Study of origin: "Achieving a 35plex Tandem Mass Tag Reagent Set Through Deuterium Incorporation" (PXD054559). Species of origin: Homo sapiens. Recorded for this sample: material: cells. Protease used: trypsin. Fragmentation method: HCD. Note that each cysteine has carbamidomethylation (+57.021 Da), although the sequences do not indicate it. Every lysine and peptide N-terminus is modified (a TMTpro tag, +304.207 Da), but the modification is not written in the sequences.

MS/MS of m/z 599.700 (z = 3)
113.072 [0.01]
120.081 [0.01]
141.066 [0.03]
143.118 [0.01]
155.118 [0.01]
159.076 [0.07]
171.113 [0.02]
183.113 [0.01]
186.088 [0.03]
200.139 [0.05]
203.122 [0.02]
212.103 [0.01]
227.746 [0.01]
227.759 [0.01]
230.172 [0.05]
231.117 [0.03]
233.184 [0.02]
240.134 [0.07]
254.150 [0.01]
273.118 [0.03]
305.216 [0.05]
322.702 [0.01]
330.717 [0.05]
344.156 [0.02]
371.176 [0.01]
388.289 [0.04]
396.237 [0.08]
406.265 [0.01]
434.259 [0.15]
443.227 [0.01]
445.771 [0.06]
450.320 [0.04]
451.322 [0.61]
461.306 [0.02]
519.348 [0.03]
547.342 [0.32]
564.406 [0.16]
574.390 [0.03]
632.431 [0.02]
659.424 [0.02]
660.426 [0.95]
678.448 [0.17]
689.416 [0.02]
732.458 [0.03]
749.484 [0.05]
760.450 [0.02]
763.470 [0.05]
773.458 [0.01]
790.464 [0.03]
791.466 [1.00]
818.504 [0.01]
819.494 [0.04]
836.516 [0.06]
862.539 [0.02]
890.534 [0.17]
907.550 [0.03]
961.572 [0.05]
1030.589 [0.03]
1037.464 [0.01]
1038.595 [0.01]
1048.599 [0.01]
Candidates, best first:
- EILMVASANIK (99%)
PTMs: only the fixed ones
Share of listed intensity explained: 86%
Cleavages seen: 10 of 10
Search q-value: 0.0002
Source protein: DNA-directed RNA polymerase I subunit RPA1 (POLR1A, O95602)
Taxon: Homo sapiens
Measured neutral mass: 1796.078 Da
Matched peaks: y1 +K (451.322); y2 +I (564.406); y3 +N (678.448); y4 +A (749.484); y5 +S (836.516); y6 +A (907.550); b1 +E (434.259); b2 +I (547.342); b3 +L (660.426); b4 +M (791.466); b5 +V (890.534); b6 +A (961.572); b7 +S (1048.599); y4-NH3 (732.458); y5-H2O (818.504); y5-NH3 (819.494); y6-NH3²⁺ (445.771); b4-H2O (773.458); b7-H2O (1030.589); a1 (406.265); a2 (519.348); a3 (632.431); a4 (763.470); a5 (862.539); int. AS-H2O (141.066); int. VA-CO (143.118); int. AS (159.076); int. VA (171.113); int. AN (186.088); int. MV-CO (203.122); int. MV (231.117); int. SAN (273.118); int. ASAN (344.156); intact tag (305.216)